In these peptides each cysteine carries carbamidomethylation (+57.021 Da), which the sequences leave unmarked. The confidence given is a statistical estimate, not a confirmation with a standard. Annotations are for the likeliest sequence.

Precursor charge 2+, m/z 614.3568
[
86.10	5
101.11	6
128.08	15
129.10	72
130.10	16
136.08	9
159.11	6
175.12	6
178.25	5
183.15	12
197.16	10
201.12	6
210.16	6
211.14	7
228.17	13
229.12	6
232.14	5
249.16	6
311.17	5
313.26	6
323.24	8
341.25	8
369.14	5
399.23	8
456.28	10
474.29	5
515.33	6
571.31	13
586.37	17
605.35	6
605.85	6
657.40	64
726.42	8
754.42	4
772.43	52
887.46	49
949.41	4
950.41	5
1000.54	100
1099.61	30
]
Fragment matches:
y10: 1000.54
y7: 657.40
y8: 772.43
y9: 887.46
y11: 1099.61
y6: 586.37
b5: 571.31
b2: 228.17
b4: 456.28
b3: 341.25
b3-H2O: 323.24
b2-NH3: 211.14
y5: 515.33
LD-CO internal: 201.12
b2-H2O: 210.16
LD internal: 229.12
y1: 175.12
precursor-NH3(2+): 605.85
precursor-H2O(2+): 605.35
a3: 313.26
a1: 101.11
imm(L/I): 86.10
y2: 232.14
Ranked matches:
  KVLDN(+0.98)AAAIVGR - 0.99
Modifications: deamidation on N5
Chemical formula: C53H94N16O17
Calculated mass: 1226.6983 Da
Error: +0.6 ppm
Share of listed intensity explained: 69%
Bond coverage: 9 of 11
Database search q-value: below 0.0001

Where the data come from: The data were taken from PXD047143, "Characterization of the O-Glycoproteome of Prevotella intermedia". Sample organism: Prevotella intermedia ATCC 25611 = DSM 20706. Conditions of this sample: strain: ATCC 25611. Digestion enzyme: trypsin. Instrument: Orbitrap Fusion Lumos.